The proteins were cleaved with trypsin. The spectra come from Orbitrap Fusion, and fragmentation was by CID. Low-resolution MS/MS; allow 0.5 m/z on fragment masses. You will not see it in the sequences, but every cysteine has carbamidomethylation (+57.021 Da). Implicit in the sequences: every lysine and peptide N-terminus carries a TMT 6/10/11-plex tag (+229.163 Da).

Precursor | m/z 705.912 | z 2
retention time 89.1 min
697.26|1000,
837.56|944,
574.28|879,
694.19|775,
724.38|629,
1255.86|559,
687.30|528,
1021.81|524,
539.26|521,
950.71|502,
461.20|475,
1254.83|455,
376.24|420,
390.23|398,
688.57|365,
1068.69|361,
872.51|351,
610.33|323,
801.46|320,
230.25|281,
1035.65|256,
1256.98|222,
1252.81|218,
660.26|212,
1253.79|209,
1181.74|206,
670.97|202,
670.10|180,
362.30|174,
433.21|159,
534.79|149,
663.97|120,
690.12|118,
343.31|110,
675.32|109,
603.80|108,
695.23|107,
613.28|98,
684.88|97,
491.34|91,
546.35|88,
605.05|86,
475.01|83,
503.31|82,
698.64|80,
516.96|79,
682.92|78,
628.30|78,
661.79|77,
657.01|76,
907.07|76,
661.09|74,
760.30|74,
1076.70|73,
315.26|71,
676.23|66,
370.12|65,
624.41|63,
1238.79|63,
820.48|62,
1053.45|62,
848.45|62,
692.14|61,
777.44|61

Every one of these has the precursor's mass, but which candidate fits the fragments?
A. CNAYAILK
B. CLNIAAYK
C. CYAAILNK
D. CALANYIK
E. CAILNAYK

E

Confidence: very high
Labelled peaks:
| m/z | ion |
|---|---|
| 376.24 | y1 |
| 539.26 | y2 |
| 610.33 | y3 |
| 724.38 | y4 |
| 837.56 | y5 |
| 950.71 | y6 |
| 1021.81 | y7 |
| 390.23 | b1 |
| 461.20 | b2 |
| 574.28 | b3 |
| 687.30 | b4 |
| 801.46 | b5 |
| 872.51 | b6 |
| 1035.65 | b7 |
| 820.48 | y5-NH3 |
| 362.30 | a1 |
| 433.21 | a2 |
| 546.35 | a3 |
| 697.26 | precursor-H2O^2 |